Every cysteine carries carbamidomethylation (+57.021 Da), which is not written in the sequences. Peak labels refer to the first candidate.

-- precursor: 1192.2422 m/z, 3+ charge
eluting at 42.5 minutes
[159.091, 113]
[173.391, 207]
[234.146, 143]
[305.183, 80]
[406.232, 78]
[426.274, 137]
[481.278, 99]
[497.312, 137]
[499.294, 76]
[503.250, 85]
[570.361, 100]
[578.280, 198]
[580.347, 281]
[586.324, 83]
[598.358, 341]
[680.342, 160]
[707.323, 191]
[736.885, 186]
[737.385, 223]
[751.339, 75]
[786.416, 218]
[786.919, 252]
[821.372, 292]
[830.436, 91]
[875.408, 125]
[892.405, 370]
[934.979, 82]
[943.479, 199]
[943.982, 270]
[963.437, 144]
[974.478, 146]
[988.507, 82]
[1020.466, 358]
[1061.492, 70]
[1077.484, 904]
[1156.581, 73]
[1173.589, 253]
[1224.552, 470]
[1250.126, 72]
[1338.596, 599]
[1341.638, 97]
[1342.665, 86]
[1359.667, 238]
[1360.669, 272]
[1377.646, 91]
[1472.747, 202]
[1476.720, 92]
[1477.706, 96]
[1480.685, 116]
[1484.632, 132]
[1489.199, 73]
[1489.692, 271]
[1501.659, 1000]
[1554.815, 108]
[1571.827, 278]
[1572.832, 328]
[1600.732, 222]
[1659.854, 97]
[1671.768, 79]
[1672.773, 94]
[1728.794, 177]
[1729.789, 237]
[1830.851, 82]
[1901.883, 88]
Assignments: 159.09 (Imm-W) | 234.15 (y2) | 305.18 (y3) | 406.23 (y4) | 426.27 (b5) | 497.31 (b6) | 503.25 (y5-H2O) | 570.36 (a7) | 578.28 (y6) | 580.35 (b7-H2O) | 598.36 (b7) | 707.32 (y7) | 751.34 (y15 2+) | 821.37 (y8) | 892.41 (y9) | 963.44 (y10) | 1020.47 (y11) | 1077.48 (y12) | 1173.59 (b13) | 1224.55 (y13) | 1338.60 (y14) | 1359.67 (b14) | 1360.67 (b14 isotope) | 1472.75 (b15) | 1480.69 (y30-NH3 2+) | 1484.63 (y15-NH3) | 1489.20 (y30 2+) | 1501.66 (y15) | 1554.82 (b16-NH3) | 1571.83 (b16) | 1572.83 (b16 isotope) | 1600.73 (y16) | 1671.77 (y17) | 1672.77 (y35-H2O 2+) | 1728.79 (y18) | 1729.79 (y18 isotope)
Top hit: IVGGVATPSGNGYWLVSSTGAVYNFGGAANEGDTASK, confident
Modified residues: none; Intensity explained: 71%; Cleavages seen: 23 of 36; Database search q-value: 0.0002

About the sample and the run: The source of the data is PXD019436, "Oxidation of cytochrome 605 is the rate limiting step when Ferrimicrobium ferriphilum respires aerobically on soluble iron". Species of origin: Ferrimicrobium acidiphilum DSM 19497. Experimental condition: run type: fraction series; strain: DSM 19497; material: cells; fraction: basic reverse phase fraction 03. For digestion, trypsin was used. Instrument and fragmentation method: Orbitrap Fusion, HCD.